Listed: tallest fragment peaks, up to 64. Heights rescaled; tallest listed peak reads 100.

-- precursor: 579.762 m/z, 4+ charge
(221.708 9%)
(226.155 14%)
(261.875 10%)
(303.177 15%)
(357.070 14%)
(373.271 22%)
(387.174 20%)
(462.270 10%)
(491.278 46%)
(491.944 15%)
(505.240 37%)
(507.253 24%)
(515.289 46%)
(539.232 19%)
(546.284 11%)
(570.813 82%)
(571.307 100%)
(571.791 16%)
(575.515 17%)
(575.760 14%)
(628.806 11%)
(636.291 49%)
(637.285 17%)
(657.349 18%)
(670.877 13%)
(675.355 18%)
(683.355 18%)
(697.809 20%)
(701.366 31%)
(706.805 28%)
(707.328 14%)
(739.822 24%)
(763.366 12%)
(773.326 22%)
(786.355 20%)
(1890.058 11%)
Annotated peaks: 303.177 -> y2, 387.174 -> y6^2, 505.240 -> y4, 539.232 -> y14^3, 575.515 -> p-NH3^4, 636.291 -> y5, 683.355 -> b6-H2O, 701.366 -> b6, 706.805 -> b13-H2O^2, 739.822 -> y13^2, 763.366 -> b14-H2O^2, 773.326 -> y6
Proposed peptide: SQRDLTHSDSESSLHMSDRQ
Est. probability: 90%
Modifications: none | Source protein: Stromal interaction molecule 1 (STIM1, Q13586) | Organism: Homo sapiens

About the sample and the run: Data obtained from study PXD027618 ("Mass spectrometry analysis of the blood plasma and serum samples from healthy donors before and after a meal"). The sample analysed here came from Homo sapiens. The sample: material: blood serum; clinical group: healthy; extract: endogenous peptides (below 10 kDa ultrafiltrate, C18 desalted). The peptides under study were measured in the absence of a protease digestion step. The instrument was Q Exactive HF.